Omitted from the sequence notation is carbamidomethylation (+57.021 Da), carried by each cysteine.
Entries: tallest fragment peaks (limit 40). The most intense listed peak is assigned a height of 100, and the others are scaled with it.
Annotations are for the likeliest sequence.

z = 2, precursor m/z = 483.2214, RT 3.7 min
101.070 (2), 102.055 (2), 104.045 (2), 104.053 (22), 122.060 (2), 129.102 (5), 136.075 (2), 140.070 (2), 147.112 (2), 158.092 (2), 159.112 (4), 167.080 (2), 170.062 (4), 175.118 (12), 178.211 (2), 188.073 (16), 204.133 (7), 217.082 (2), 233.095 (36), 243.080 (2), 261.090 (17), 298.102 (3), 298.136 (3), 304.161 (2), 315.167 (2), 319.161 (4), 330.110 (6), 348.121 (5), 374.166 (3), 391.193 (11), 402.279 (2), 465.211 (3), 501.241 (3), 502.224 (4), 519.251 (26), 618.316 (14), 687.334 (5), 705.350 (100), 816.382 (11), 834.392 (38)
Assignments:
* 705.350 = y6+
* 834.392 = y7+
* 233.095 = a2+
* 519.251 = y4+
* 104.053 = immonium M
* 261.090 = b2+
* 618.316 = y5+
* 175.118 = y1+
* 816.382 = y7-H2O+
* 391.193 = y3+
* 330.110 = b3-H2O+
* 687.334 = y6-H2O+
* 348.121 = b3+
* 502.224 = y4-NH3+
* 501.241 = y4-H2O+
* 374.166 = y3-NH3+
* 102.055 = immonium E
* 315.167 = SVQ internal
* 101.070 = immonium Q
* 304.161 = y2+
* 243.080 = b2-H2O+
* 158.092 = y1-NH3+
* 217.082 = ES internal
Putative IDs:
* MESVQSER (99%)
Modifications: none
Calculated mass: 964.4284 Da
Intensity explained: 84%
Bond coverage: 7 of 7
Precursor neutral mass: 964.428 Da

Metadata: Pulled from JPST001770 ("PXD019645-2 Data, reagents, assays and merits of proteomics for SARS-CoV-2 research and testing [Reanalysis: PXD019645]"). Digested with trypsin. Acquisition instrument: Orbitrap Fusion Lumos.